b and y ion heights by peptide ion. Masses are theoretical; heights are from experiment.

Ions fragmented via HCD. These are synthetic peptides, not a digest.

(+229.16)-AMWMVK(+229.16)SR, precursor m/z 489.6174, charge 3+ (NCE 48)
175.119 53 y1
262.151 14 y2
301.207 84 b1
359.742 2 y4++
425.263 4 y5++
432.248 100 b2
518.302 4 y6++
583.822 6 y7++
618.327 50 b3
646.867 3 b7++
718.477 6 y4
749.368 22 b4
848.436 6 b5
849.518 9 y5
1035.597 4 y6

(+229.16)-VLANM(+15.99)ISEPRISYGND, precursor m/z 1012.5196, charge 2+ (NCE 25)
329.239 40 b1
442.323 26 b2
468.173 2 y4
513.360 20 b3
555.205 2 y5
627.403 10 b4
678.879 5 b10++
735.421 4 b11++
774.438 6 b5
778.937 5 b12++
848.404 2 y15++
860.469 7 b13++
887.522 12 b6
888.979 2 b14++
921.442 100 y8
946.001 27 b15++
974.554 7 b7
1050.485 7 y9
1103.597 54 b8
1137.517 10 y10
1250.601 5 y11
1397.637 3 y12
1511.679 4 y13
1582.717 6 y14
1695.801 5 y15

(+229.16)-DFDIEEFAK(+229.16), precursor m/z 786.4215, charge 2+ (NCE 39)
345.197 55 b1
376.276 58 y1
447.313 24 y2
492.266 13 b2
594.381 23 y3
607.292 100 b3
720.377 13 b4
723.424 22 y4
849.419 23 b5
852.466 17 y5
965.551 12 y6
978.462 28 b6
1125.530 13 b7

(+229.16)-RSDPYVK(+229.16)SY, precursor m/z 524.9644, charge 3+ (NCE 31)
294.669 100 b3++
424.727 1 b5++
588.330 2 b3
626.371 4 y3
725.440 2 y4
985.556 26 y6

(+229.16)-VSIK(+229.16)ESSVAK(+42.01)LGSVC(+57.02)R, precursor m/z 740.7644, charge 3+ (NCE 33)
175.119 93 y1
329.239 76 b1
335.150 17 y2
416.271 30 b2
443.810 19 b4++
508.331 65 b5++
521.250 13 y4
529.355 12 b3
551.847 38 b6++
578.271 62 y5
595.363 66 b7++
644.897 56 b8++
680.416 56 b9++
691.356 51 y6
765.469 100 b10++
822.011 31 b11++
846.469 13 y13++
861.461 14 y7
932.498 41 y8
943.572 24 b14++
946.527 35 y15++
1023.587 24 b15++
1205.631 13 y11

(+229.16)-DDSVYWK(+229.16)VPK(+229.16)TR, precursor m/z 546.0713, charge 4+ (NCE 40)
175.119 73 y1
276.167 9 y2
345.197 35 b1
365.742 37 y4++
396.273 4 y6+++
415.276 15 y5++
458.299 12 y7+++
460.224 91 b2
512.654 16 y8+++
545.676 6 y9+++
547.256 100 b3
574.687 69 y10+++
593.905 21 y6++
613.029 23 y11+++
636.040 12 b10+++
646.325 89 b4
669.722 40 b11+++
676.866 69 b7++
686.945 33 y7++
726.400 18 b8++
730.477 62 y4
768.477 30 y8++
809.388 49 b5
818.011 4 y9++
829.546 16 y5
861.527 4 y10++
919.040 5 y11++
995.467 11 b6